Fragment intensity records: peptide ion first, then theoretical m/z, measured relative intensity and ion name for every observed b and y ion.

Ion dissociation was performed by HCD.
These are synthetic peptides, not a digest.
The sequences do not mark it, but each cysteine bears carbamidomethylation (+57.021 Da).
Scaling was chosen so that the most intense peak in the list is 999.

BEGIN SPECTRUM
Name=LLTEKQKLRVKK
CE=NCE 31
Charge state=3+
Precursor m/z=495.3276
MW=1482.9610
Peak | Mass | Height | Ion
1 | 147.1128 | 60 | y1
2 | 227.1754 | 120 | b2
3 | 328.2231 | 10 | b3
4 | 450.3111 | 10 | y7(2+)
5 | 514.3586 | 110 | y8(2+)
6 | 530.3773 | 10 | y4
7 | 578.8799 | 90 | y9(2+)
8 | 629.4037 | 999 | y10(2+)
9 | 643.4614 | 20 | y5
10 | 669.4350 | 110 | b11(2+)
11 | 685.9457 | 270 | y11(2+)
12 | 771.5563 | 20 | y6
13 | 899.6149 | 20 | y7
END SPECTRUM

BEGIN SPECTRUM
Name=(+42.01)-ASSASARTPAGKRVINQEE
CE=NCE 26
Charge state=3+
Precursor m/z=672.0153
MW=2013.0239
Peak | Mass | Height | Ion
1 | 148.0604 | 513 | y1
2 | 201.0870 | 224 | b2
3 | 277.1030 | 131 | y2
4 | 288.1190 | 171 | b3
5 | 359.1561 | 118 | b4
6 | 387.6907 | 26 | b8(2+)
7 | 405.1616 | 66 | y3
8 | 436.2170 | 26 | b9(2+)
9 | 446.1881 | 79 | b5
10 | 519.2045 | 105 | y4
11 | 620.8359 | 53 | y11(2+)
12 | 642.3444 | 131 | b13(2+)
13 | 691.8786 | 131 | b14(2+)
14 | 748.4206 | 526 | b15(2+)
15 | 749.4102 | 131 | y13(2+)
16 | 774.3741 | 53 | b8
17 | 784.9288 | 184 | y14(2+)
18 | 805.4421 | 539 | b16(2+)
19 | 828.4448 | 487 | y15(2+)
20 | 863.9634 | 447 | y16(2+)
21 | 869.4714 | 999 | b17(2+)
22 | 887.4581 | 53 | y7
23 | 907.4794 | 224 | y17(2+)
24 | 933.9927 | 763 | b18(2+)
25 | 950.9954 | 250 | y18(2+)
END SPECTRUM

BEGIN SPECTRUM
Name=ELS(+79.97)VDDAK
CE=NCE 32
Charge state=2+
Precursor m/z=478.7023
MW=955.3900
Peak | Mass | Height | Ion
1 | 147.1128 | 300 | y1
2 | 218.1499 | 639 | y2
3 | 243.1339 | 40 | b2
4 | 333.1768 | 210 | y3
5 | 414.1810 | 10 | y7(2+)
6 | 448.2038 | 999 | y4
7 | 547.2722 | 120 | y5
8 | 714.2706 | 80 | y6
END SPECTRUM

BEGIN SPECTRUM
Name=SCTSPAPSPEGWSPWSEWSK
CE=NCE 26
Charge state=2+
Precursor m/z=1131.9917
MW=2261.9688
Peak | Mass | Height | Ion
1 | 147.1128 | 49 | y1
2 | 234.1448 | 97 | y2
3 | 248.0699 | 97 | b2
4 | 349.1176 | 49 | b3
5 | 420.2242 | 122 | y3
6 | 436.1497 | 122 | b4
7 | 533.2025 | 24 | b5
8 | 549.2667 | 73 | y4
9 | 604.2396 | 366 | b6
10 | 636.2988 | 97 | y5
11 | 701.2923 | 24 | b7
12 | 738.3331 | 49 | y12(2+)
13 | 788.3243 | 171 | b8
14 | 830.3755 | 268 | y14(2+)
15 | 865.8941 | 24 | y15(2+)
16 | 914.4205 | 999 | y16(2+)
17 | 919.4308 | 366 | y7
18 | 957.9365 | 292 | y17(2+)
19 | 1006.4629 | 268 | y8
20 | 1008.4603 | 171 | y18(2+)
21 | 1014.4197 | 73 | b10
22 | 1071.4412 | 49 | b11
23 | 1192.5422 | 49 | y9
24 | 1249.5636 | 146 | y10
25 | 1257.5205 | 146 | b12
26 | 1344.5525 | 122 | b13
27 | 1475.6591 | 171 | y12
28 | 1659.7438 | 195 | y14
END SPECTRUM

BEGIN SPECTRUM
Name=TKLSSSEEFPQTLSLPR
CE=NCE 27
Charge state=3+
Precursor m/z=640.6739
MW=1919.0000
Peak | Mass | Height | Ion
1 | 175.1190 | 20 | y1
2 | 230.1499 | 70 | b2
3 | 272.1717 | 100 | y2
4 | 293.1896 | 10 | y5(2+)
5 | 343.2340 | 30 | b3
6 | 343.7134 | 10 | y6(2+)
7 | 385.2558 | 80 | y3
8 | 430.2660 | 30 | b4
9 | 431.7113 | 60 | b8(2+)
10 | 456.2691 | 999 | y8(2+)
11 | 472.2878 | 460 | y4
12 | 505.2455 | 30 | b9(2+)
13 | 517.2980 | 20 | b5
14 | 529.8033 | 110 | y9(2+)
15 | 553.7719 | 20 | b10(2+)
16 | 585.3719 | 280 | y5
17 | 604.3301 | 20 | b6
18 | 617.8011 | 30 | b11(2+)
19 | 668.3250 | 50 | b12(2+)
20 | 686.4196 | 500 | y6
21 | 702.3619 | 10 | y12(2+)
22 | 724.8670 | 10 | b13(2+)
23 | 733.3727 | 50 | b7
24 | 789.3939 | 10 | y14(2+)
25 | 814.4781 | 160 | y7
26 | 862.4153 | 290 | b8
27 | 911.5309 | 380 | y8
28 | 1009.4836 | 430 | b9
29 | 1058.5994 | 20 | y9
30 | 1234.5950 | 20 | b11
END SPECTRUM

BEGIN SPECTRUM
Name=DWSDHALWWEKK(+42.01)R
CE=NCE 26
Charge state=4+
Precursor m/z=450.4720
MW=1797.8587
Peak | Mass | Height | Ion
1 | 175.1190 | 10 | y1
2 | 237.1634 | 30 | y3(2+)
3 | 301.6847 | 20 | y4(2+)
4 | 302.1135 | 50 | b2
5 | 345.2245 | 40 | y2
6 | 394.7243 | 40 | y5(2+)
7 | 432.5718 | 260 | y9(3+)
8 | 470.9141 | 100 | y10(3+)
9 | 473.3195 | 100 | y3
10 | 487.7640 | 90 | y6(2+)
11 | 499.9247 | 999 | y11(3+)
12 | 544.3060 | 70 | y7(2+)
13 | 561.9512 | 70 | y12(3+)
14 | 579.8246 | 170 | y8(2+)
15 | 602.3621 | 90 | y4
16 | 648.3540 | 80 | y9(2+)
17 | 705.8675 | 20 | y10(2+)
18 | 749.3835 | 20 | y11(2+)
19 | 788.4413 | 50 | y5
END SPECTRUM

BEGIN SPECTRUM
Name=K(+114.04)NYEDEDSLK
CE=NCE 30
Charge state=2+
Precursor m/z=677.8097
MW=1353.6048
Peak | Mass | Height | Ion
1 | 147.1128 | 190 | y1
2 | 260.1969 | 90 | y2
3 | 347.2289 | 200 | y3
4 | 357.1881 | 140 | b2
5 | 462.2558 | 110 | y4
6 | 520.2514 | 110 | b3
7 | 591.2985 | 170 | y5
8 | 649.2940 | 509 | b4
9 | 706.3254 | 260 | y6
10 | 835.3680 | 390 | y7
11 | 998.4313 | 999 | y8
12 | 1008.3905 | 70 | b7
13 | 1095.4225 | 160 | b8
14 | 1112.4742 | 500 | y9
15 | 1208.5066 | 40 | b9
END SPECTRUM